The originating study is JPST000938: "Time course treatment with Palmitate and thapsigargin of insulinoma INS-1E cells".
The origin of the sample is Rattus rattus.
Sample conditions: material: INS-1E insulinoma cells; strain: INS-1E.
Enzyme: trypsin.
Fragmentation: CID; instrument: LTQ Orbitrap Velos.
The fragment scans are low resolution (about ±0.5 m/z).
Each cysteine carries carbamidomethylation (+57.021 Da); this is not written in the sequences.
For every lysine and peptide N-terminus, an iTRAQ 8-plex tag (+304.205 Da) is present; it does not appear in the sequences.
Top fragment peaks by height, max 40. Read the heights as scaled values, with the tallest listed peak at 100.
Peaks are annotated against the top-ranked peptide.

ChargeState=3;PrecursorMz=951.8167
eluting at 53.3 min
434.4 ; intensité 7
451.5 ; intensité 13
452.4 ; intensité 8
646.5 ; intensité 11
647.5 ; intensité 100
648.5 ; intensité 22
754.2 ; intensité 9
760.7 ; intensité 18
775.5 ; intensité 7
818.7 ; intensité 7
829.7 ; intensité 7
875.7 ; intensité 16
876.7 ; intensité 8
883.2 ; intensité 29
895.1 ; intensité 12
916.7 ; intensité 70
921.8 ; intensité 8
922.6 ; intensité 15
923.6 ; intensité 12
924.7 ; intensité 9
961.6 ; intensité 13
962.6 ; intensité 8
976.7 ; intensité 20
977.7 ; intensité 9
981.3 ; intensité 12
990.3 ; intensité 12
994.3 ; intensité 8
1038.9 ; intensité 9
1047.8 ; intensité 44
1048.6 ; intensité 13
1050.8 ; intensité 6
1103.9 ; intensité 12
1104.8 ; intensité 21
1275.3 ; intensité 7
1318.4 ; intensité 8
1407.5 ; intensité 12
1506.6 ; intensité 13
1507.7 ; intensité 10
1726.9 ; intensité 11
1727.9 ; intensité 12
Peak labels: 451.5 [y1 +K], 647.5 [y3 +PV], 760.7 [y4 +L], 875.7 [y5 +D], 976.7 [y6 +T], 1506.6 [b9], 754.2 [b9++], 818.7 [b10++ +E], 883.2 [b11++ +E], 990.3 [b13++ +IT], 1047.8 [b14++ +D], 1103.9 [b15++ +L], 434.4 [y1-NH3], 981.3 [b13-H2O++], 648.5 [y3 M+1], 876.7 [y5 M+1], 977.7 [y6 M+1], 1507.7 [b9 M+1]
Best hit: M[Dioxidation]VQQCCTYVEEITDLPVK [very low]